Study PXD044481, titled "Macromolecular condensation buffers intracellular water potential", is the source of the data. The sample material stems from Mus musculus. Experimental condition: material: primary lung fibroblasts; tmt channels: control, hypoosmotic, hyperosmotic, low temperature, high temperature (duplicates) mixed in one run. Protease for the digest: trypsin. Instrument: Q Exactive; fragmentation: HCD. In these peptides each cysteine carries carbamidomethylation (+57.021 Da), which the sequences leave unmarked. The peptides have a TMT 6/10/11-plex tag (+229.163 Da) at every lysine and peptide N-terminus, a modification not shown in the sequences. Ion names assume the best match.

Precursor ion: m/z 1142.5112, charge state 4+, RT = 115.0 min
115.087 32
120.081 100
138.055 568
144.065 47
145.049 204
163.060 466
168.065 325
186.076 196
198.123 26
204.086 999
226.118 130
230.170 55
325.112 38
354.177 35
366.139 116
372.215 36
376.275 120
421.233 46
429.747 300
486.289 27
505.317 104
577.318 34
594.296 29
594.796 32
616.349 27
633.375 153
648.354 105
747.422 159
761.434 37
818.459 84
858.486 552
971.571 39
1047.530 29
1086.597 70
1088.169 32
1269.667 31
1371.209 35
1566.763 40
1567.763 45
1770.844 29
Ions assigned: no ion series assigned
ID: not identified
Observed mass: 4566.016 Da